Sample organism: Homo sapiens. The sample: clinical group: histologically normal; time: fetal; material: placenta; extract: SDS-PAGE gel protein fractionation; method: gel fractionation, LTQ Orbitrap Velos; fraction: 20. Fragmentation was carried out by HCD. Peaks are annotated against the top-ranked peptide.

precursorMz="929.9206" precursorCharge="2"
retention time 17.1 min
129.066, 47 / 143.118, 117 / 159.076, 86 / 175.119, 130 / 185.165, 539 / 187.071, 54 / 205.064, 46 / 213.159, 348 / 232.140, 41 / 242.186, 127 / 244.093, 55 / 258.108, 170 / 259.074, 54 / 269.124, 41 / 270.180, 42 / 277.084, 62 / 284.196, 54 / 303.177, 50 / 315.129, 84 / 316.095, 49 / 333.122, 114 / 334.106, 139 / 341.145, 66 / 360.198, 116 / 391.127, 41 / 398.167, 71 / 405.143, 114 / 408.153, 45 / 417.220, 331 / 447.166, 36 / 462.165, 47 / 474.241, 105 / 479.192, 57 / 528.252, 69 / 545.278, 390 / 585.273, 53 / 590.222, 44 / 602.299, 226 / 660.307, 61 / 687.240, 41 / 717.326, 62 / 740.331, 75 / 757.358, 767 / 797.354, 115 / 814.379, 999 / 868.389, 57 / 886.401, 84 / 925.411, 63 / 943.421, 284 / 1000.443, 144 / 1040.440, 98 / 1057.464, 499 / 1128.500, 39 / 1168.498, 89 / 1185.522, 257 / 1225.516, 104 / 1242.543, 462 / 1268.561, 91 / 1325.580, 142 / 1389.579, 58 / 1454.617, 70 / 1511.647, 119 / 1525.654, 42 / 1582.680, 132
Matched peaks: 232.140 -> y2 +RG, 360.198 -> y3 +Q, 417.220 -> y4 +G, 474.241 -> y5 +G, 602.299 -> y6 +Q, 717.326 -> y7 +D, 814.379 -> y8 +P, 943.421 -> y9 +E, 1057.464 -> y10 +N, 1185.522 -> y11 +Q, 1242.543 -> y12 +G, 1389.579 -> y13 +M[Oxidation], 213.159 -> b2 +LV, 284.196 -> b3 +A, 585.273 -> y6-NH3, 797.354 -> y8-NH3, 925.411 -> y9-H2O, 1040.440 -> y10-NH3, 1168.498 -> y11-NH3, 1225.516 -> y12-NH3, 1325.580 -> y13-CH4SO, 1454.617 -> y14-CH4SO, 1511.647 -> y15-CH4SO, 1582.680 -> y16-CH4SO, 185.165 -> a2, 129.066 -> internal AG, 159.076 -> internal GE-CO, 187.071 -> internal GE, 205.064 -> internal M[Oxidation]G, 244.093 -> internal NE, 258.108 -> internal AGE, 259.074 -> internal EM[Oxidation]-H2O, 277.084 -> internal EM[Oxidation], 316.095 -> internal GEM[Oxidation]-H2O, 333.122 -> internal M[Oxidation]GQ, 334.106 -> internal GEM[Oxidation], 341.145 -> internal NEP, 391.127 -> internal GEM[Oxidation]G, 398.167 -> internal PDQG, 405.143 -> internal AGEM[Oxidation], 447.166 -> internal M[Oxidation]GQN, 462.165 -> internal EM[Oxidation]GQ
Ranking:
- LVAGEM[Oxidation]GQNEPDQGGQRG: 99%
Modifications: oxidation on M6; Monoisotopic mass: 1857.8275 Da; From protein: 3-hydroxyacyl-CoA dehydrogenase type-2 (HSD17B10, Q99714); Precursor neutral mass: 1857.827 Da; Order taken from the database: L1-V2, G4-E5, R17-G18